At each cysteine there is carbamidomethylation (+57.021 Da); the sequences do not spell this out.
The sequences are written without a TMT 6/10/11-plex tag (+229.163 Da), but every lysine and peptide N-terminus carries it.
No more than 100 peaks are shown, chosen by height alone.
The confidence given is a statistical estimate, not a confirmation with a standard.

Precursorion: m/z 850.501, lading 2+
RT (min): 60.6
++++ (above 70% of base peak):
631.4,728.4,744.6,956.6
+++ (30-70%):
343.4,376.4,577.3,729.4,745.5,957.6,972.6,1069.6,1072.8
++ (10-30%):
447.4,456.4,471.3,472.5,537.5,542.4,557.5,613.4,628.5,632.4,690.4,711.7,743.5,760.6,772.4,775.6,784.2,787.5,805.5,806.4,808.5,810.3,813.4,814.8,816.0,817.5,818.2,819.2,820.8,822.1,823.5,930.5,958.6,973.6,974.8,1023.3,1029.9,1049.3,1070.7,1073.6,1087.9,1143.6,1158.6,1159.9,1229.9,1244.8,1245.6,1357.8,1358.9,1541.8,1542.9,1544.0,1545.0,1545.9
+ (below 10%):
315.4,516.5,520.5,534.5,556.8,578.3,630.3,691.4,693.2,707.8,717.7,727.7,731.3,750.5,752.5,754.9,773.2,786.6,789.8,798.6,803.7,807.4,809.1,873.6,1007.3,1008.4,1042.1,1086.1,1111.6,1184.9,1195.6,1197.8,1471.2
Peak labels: y1 376.4; y2 447.4; y4 631.4; y5 744.6; y7 972.6; y9 1158.6; y11 1357.8; b1 343.4; b2 471.3; b3 542.4; b4 613.4; b5 728.4; b7 956.6; b8 1069.6; b6-H2O 823.5; a1 315.4; y4 isotope 632.4; b5 isotope 729.4; y5 isotope 745.5; b7 isotope 957.6; y7 isotope 973.6; y11 isotope 1358.9
Possible sequences:
1. LQAADLDLPSAK (0.99)
Modified residues: only the fixed ones; Monoisotopic mass: 1698.9922 Da; Cleavages seen: 9 of 11; Protein's organism: Pelagomonas calceolata

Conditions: Origin (species): Pelagomonas calceolata. Cell pellets lysed, proteins reduced, alkylated, trypsin digested, C18 desalted, TMT10plex labelled with pooled reference channels, five sets fractionated by high-pH C18 and analysed on an LTQ Orbitrap Velos. Protease used: trypsin. Which instrument and fragmentation? LTQ Orbitrap Velos and CID. Fragment m/z values are accurate only to about 0.5.